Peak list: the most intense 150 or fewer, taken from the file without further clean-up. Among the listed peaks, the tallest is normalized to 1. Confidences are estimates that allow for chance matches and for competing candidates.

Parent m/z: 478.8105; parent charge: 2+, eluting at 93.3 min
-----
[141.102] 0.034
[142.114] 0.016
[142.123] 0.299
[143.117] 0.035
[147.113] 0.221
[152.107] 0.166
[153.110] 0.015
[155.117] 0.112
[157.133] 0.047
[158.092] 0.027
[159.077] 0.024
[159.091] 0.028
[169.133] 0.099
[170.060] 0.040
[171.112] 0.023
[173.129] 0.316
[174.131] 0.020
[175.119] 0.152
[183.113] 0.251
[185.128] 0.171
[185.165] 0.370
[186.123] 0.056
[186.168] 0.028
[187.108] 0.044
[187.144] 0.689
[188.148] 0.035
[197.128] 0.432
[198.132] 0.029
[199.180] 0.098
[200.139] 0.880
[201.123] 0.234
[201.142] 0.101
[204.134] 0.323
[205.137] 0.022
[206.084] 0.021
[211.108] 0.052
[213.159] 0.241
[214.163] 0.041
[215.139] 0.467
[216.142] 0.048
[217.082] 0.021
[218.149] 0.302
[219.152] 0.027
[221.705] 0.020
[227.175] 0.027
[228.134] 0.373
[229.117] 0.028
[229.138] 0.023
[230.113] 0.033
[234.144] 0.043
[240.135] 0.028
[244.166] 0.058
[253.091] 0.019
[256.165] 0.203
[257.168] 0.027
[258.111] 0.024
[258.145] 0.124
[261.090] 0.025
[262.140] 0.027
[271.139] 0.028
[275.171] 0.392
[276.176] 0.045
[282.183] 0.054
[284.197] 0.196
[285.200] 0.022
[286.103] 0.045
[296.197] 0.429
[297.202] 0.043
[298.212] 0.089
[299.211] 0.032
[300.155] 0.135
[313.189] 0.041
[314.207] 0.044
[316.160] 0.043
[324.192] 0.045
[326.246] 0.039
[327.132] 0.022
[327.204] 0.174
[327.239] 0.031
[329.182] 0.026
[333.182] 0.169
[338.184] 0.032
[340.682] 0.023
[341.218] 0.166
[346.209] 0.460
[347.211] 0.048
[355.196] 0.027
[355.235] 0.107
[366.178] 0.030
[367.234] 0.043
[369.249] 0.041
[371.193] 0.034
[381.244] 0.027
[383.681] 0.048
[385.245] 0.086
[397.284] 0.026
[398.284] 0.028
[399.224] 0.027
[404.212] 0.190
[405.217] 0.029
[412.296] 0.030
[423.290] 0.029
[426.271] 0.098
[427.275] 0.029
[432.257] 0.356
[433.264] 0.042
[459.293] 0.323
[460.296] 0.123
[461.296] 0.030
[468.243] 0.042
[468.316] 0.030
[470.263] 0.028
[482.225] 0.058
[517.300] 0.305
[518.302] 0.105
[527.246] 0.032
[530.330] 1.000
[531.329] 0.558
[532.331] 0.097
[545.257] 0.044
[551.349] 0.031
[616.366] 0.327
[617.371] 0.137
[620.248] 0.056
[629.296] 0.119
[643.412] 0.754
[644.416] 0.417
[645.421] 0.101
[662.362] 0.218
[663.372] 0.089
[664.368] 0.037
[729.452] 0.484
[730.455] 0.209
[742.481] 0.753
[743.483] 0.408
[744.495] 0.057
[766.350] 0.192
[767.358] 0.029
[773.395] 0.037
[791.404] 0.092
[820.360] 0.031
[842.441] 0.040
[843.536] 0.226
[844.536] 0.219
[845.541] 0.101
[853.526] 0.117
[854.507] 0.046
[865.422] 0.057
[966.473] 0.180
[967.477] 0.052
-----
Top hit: LTVIALAAGK [99%]
Modifications: none
Formula: C44H81N11O12
Calculated mass: 955.6066 Da
Error: -0.2 ppm
Explained intensity: 54%
Backbone bonds with an ion: 9 of 9
Observed mass: 955.606 Da
Annotation:
- y1, 147.113
- internal IA-CO, 157.133
- internal IA, 185.128
- internal VI-CO, 185.165
- y2-H2O, 186.123
- internal VI-CO isotope, 186.168
- y2-NH3, 187.108
- a2, 187.144
- a2 isotope, 188.148
- b2-H2O, 197.128
- b2-H2O isotope, 198.132
- y2, 204.134
- y2 isotope, 205.137
- internal VI, 213.159
- internal VI isotope, 214.163
- b2, 215.139
- b2 isotope, 216.142
- internal ALA, 256.165
- internal ALA isotope, 257.168
- y3-NH3, 258.145
- y3, 275.171
- y3 isotope, 276.176
- internal VIA, 284.197
- internal VIA isotope, 285.200
- b3-H2O, 296.197
- b3-H2O isotope, 297.202
- internal IAL, 298.212
- internal LAAG, 313.189
- b3, 314.207
- internal ALAA, 327.204
- y4-NH3, 329.182
- y4, 346.209
- y4 isotope, 347.211
- internal IALA, 369.249
- internal TVIA, 385.245
- internal VIAL, 397.284
- y5, 459.293
- y5 isotope, 460.296
- y5 2nd isotope, 461.296
- y6, 530.330
- y6 isotope, 531.329
- y6 2nd isotope, 532.331
- y7, 643.412
- y7 isotope, 644.416
- y7 2nd isotope, 645.421
- y8, 742.481
- y8 isotope, 743.483
- y9, 843.536
- y9 isotope, 844.536
- y9 2nd isotope, 845.541
Apparently also in the isolation window: ISGLVTVHFGYDK, charge 3, m/z 479.26; its peaks: b2 201.123, y2 262.140, y4 482.225, y5 629.296, y6 766.350, y7 865.422, y8 966.473

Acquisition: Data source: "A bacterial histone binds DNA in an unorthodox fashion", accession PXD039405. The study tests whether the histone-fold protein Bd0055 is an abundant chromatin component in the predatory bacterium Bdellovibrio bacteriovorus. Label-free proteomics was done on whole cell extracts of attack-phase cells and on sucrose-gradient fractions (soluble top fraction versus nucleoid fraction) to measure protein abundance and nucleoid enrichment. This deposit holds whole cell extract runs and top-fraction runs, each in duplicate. Experimental condition: organism: Bdellovibrio bacteriovorus; material: cells; extract: whole cell extract; method: Q Exactive, HCD, 120 min gradient. Peptides were generated by digestion with trypsin. Fragmentation mode: HCD.